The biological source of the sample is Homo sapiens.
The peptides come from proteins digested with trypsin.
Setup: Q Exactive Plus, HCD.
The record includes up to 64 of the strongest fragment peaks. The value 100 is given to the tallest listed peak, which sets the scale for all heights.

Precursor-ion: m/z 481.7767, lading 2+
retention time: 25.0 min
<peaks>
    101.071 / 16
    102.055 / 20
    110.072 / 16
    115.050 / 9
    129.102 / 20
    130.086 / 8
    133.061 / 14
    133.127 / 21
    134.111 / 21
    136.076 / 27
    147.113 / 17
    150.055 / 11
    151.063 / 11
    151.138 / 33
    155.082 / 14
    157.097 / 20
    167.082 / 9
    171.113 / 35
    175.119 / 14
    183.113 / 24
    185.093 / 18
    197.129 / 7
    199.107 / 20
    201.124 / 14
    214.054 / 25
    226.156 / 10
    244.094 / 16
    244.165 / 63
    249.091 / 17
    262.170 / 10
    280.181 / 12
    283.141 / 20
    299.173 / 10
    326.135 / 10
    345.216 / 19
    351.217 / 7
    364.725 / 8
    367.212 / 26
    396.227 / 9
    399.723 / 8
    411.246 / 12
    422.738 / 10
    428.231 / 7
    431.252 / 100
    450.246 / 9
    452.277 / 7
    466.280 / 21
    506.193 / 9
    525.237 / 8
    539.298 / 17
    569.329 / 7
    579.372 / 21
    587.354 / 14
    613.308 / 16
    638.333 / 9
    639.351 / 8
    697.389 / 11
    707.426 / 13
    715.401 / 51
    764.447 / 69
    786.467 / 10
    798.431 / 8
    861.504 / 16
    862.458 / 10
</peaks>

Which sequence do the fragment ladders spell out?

The neutral mass of the precursor (m/z 481.7767, 2+) is 961.539 Da.

Take water plus a proton (19.018) as the start and read the y series from the C-terminus:
y1 151.138: +132.120 = K(+4.03)
y2 280.181: +129.043 = E
y3 367.212: +87.031 = S
y4 466.280: +99.068 = V
y5 579.372: +113.092 = L/I
y6 707.426: +128.054 = Q
y7 764.447: +57.021 = G
y8 861.504: +97.057 = P
The last y ion falls 101.04 short of MH+, which corresponds to T

So the match is TPGQIVSEK[Label:2H(4)], and its mass works out to 961.538 Da. These steps cannot tell L from I.

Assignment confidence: 99%
Peak assignments:
y8++	431.252
y7	764.447
a2	171.113
y1	151.138
y3	367.212
y1-NH3	134.111
y5	579.372
y1-H2O	133.127
y4	466.280
imm(E)	102.055
b2	199.107
internal PGQ	283.141
y8	861.504
imm(Q)	101.071
y6	707.426
y2	280.181
internal GQI	299.173
y8-NH3++	422.738
y2-H2O	262.170
internal PGQI	396.227